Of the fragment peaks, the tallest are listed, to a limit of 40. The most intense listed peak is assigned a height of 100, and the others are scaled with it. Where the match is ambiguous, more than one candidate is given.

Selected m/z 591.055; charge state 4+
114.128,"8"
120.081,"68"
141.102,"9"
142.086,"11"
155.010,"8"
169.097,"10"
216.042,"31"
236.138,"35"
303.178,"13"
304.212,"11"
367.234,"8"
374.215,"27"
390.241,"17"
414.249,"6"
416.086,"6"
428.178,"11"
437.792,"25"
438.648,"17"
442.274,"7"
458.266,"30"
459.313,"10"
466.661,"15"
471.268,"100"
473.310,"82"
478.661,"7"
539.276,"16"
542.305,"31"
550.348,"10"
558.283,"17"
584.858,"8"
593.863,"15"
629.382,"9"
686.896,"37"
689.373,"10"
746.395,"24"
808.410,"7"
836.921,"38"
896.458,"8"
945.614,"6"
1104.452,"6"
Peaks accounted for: 303.178 (y(3) +AGR), 374.215 (y(4) +A), 471.268 (y(5) +P), 236.138 (y(5)^2), 542.305 (y(6) +A), 689.373 (y(7) +F), 746.395 (y(8) +G), 1104.452 (y(10) +DY(ph)), 442.274 (b(1) +(tmtpro)-H), 437.792 (b(2)^2 +K(tmtpro)), 945.614 (b(3) +A), 473.310 (b(3)^2), 550.348 (b(5)^2 +PG), 367.234 (b(5)^3), 593.863 (b(6)^2 +S), 629.382 (b(7)^2 +A), 686.896 (b(8)^2 +D), 458.266 (b(8)^3), 808.410 (b(9)^2 +Y(ph)), 539.276 (b(9)^3), 836.921 (b(10)^2 +G), 558.283 (b(10)^3), 584.858 (b(6)-18^2), 141.102 (int AP-28), 169.097 (int AP), 416.086 (int DY(ph)G), 428.178 (int PGSAD), 120.081 (Imm-F), 216.042 (Imm-Y(ph))
Candidate: (tmtpro)-HK(tmtpro)APGSADY(ph)GFAPAAGR
Confidence: 99%
Other possibilities: none
Modifications: a TMTpro tag on the N-terminus, a TMTpro tag on K2 and phosphorylation on Y9; Chemical formula: C90[13C]14H160N25[15N]4O31P; Explained intensity: 85%; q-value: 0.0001; Protein: Uncharacterized protein C6orf132 (C6orf132, Q5T0Z8); Taxon: Homo sapiens; Precursor neutral mass: 2360.191 Da; Order not fixed by the main ion series: P4-G5, A15-R17

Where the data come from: Species of origin: Homo sapiens. enzyme=trypsin. Note that the data were acquired on Orbitrap Exploris 480 with HCD fragmentation.